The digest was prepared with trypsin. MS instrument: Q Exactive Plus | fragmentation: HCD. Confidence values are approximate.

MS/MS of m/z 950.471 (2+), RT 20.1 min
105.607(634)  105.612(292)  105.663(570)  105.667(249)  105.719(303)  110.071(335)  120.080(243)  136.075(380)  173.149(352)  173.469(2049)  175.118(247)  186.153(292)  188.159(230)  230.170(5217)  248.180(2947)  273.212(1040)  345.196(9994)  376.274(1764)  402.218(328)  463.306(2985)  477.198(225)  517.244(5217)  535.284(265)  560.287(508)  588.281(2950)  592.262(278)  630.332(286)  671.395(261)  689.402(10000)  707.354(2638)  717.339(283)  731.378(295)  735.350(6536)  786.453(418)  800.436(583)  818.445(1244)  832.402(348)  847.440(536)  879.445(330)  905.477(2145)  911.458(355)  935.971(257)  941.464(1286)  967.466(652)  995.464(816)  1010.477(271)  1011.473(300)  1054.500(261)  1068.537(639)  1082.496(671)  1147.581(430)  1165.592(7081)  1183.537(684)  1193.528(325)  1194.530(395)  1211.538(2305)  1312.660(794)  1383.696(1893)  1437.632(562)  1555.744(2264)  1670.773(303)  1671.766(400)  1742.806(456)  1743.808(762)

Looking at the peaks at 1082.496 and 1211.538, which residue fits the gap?
That is a gap of 129.042, so it matches glutamate (E) (residue mass 129.043).

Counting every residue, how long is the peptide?
13 residues.

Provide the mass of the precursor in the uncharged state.
Neutral mass: 1898.927 Da; formula: (m/z − 1.00728) × 2.

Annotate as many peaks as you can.
  689.40 y4
  345.20 b1
  1165.59 y8
  735.35 b5
  230.17 tag ion
  517.24 b3
  463.31 y2
  588.28 b4
  707.35 a5
  1211.54 b9
  1555.74 y12
  905.48 y6
  1383.70 y10
  376.27 y1
  941.46 precursor-H2O 2+
  818.45 y5
  995.46 b7
  1312.66 y9
  1183.54 a9
  1082.50 b8
  967.47 a7
  1068.54 y7
  800.44 y5-H2O
  1437.63 b11
  560.29 a4
  1147.58 y8-H2O
  1194.53 b9-H2O isotope
  136.08 Imm-Y
  832.40 b6
  402.22 b2
  1193.53 b9-H2O
  717.34 b5-H2O
  671.40 y4-H2O
  1054.50 a8
  120.08 Imm-F
  477.20 internal-PYSE

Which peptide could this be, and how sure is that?
(+229.16)-N(+0.98)GDAFPYSEPESK(+229.16), near certain, 99%

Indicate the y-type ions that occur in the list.
y1, y2, y4, y5, y6, y7, y8, y9, y10 and y12.

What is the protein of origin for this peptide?
leucine--tRNA ligase (CTHT_0015400, G0S1Z5, Chaetomium thermophilum), residues 532 to 544.

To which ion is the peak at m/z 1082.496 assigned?
The peak at m/z 1082.496 is assigned to b8, which represents the first 8 residues (NGDAFPYS), charge 1+.

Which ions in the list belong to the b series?
b1, b2, b3, b4, b5, b6, b7, b8, b9 and b11.